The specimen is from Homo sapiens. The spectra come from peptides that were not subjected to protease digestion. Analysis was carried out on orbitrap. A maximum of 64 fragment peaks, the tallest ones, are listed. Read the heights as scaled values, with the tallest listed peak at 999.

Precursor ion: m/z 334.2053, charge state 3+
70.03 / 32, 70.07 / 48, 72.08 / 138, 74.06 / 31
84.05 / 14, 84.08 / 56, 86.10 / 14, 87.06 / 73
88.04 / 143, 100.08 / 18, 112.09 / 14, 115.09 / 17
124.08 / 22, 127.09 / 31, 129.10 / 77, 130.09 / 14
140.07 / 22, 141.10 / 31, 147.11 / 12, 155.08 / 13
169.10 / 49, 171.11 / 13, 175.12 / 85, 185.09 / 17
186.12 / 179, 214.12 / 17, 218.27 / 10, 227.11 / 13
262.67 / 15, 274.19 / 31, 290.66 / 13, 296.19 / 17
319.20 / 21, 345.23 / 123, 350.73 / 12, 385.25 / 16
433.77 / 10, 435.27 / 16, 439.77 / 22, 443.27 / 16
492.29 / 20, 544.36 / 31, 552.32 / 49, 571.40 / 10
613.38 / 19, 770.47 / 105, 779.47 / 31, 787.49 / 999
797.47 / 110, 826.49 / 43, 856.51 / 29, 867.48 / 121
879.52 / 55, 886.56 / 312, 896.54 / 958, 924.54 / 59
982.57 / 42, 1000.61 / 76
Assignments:
175.12,y1+
274.19,y2+
345.23,y3+
544.36,y5+
350.73,y6++
787.49,y7+
886.56,y8+
296.19,y8+++
214.12,b2+
826.49,b8+
770.47,y7-NH3+
385.25,y7-H2O++
435.27,y8-NH3++
87.06,a1+
186.12,a2+
171.11,internal AV
443.27,internal SRAK
72.08,V immonium
84.08,K-NH3 immonium
112.09,R-NH3 immonium
Best candidate: NVSRAKAVR (very high)
Modifications: none
Formula: C41H77N17O12
Calculated monoisotopic mass: 999.5938 Da
Share of listed intensity explained: 50%
Residues the ladder does not order: A5-K6